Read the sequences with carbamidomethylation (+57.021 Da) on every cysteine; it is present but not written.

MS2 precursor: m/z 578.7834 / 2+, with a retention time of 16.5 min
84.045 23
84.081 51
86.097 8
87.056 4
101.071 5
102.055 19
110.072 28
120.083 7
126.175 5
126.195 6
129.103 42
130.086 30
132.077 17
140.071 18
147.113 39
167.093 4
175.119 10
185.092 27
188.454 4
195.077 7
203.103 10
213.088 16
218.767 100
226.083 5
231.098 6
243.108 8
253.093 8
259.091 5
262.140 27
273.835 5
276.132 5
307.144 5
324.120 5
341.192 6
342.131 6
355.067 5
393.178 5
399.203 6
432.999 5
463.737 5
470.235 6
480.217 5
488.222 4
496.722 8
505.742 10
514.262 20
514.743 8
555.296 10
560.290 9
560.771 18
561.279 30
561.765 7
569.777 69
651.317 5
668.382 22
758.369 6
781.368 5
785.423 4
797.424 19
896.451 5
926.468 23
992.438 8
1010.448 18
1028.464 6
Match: ETEELRHDK, very high, 99%
Mods: none | Explained intensity: 59% | Cleavages seen: 8 of 8 | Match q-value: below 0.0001 | Order not fixed by the main ion series: none
Ion assignments:
84.045 → E-H2O immonium
84.081 → K-NH3 immonium
86.097 → L/I immonium
102.055 → a1
110.072 → H immonium
129.103 → y1-H2O
130.086 → y1-NH3
147.113 → y1
203.103 → a2
213.088 → b2-H2O
231.098 → b2
253.093 → internal-HD
259.091 → internal-EE
262.140 → y2
342.131 → b3-H2O
399.203 → y3
463.737 → y7^2
496.722 → b8-H2O^2
505.742 → y8-NH3^2
514.262 → y8^2
555.296 → y4
569.777 → precursor-H2O^2
668.382 → y5
758.369 → b6
797.424 → y6
926.468 → y7
992.438 → b8-H2O
1010.448 → b8

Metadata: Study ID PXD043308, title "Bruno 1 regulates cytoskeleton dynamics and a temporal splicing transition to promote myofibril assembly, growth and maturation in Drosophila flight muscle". The sample comes from Drosophila melanogaster. Recorded for this sample: material: flight muscle. The protease used was trypsin. Note that the data were acquired on Q Exactive HF with HCD fragmentation.